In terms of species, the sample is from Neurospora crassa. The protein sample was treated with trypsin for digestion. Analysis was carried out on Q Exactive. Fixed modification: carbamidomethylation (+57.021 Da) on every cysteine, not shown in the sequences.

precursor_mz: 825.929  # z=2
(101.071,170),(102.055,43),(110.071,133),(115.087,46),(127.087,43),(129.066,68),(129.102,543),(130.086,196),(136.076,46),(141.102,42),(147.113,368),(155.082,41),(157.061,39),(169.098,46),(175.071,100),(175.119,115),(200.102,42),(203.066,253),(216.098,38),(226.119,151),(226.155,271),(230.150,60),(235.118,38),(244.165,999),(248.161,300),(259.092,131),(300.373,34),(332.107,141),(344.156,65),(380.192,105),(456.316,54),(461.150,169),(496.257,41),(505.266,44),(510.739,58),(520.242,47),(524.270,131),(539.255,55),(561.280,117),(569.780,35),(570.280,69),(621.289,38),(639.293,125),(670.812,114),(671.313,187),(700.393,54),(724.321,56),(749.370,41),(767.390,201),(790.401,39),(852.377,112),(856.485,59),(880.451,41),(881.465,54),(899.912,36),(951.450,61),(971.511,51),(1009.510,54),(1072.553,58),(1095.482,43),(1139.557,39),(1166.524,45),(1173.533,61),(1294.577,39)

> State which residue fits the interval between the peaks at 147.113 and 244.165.
A difference of 97.052 is observed; it matches proline (P), residue mass 97.053.

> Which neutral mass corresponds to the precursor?
1649.843 Da, which is the difference m/z − 1.00728 multiplied by 2.

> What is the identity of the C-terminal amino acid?
K (lysine).

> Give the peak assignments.
  147.113 y1 +K
  244.165 y2 +P
  700.393 y7
  856.485 y9 +GV
  971.511 y10 +D
  1072.553 y11 +T
  790.401 y16²⁺
  169.098 b2 +AP
  226.119 b3 +G
  852.377 b9
  951.450 b10 +V
  1166.524 b13 +SGA
  1294.577 b14 +Q
  129.102 y1-H2O
  130.086 y1-NH3
  226.155 y2-H2O
  561.280 b6-H2O
  141.102 a2
  216.098 internal SGA
  344.156 internal SGAQ
  380.192 internal PGPQ
  101.071 immonium Q

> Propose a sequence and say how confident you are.
APGPQQTDGVSGAQIPK [confident]

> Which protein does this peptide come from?
SNF2-family ATP dependent chromatin remodeling factor snf21 (crf3-1, Q7RYI6), residues 100 to 116.

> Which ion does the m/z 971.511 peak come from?
Identity of m/z 971.511: y10 - the last 10 residues (DGVSGAQIPK), charge 1+.

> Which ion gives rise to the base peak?
You are looking at y2 at m/z 244.165, which corresponds to the last 2 residues (PK), charge 1+.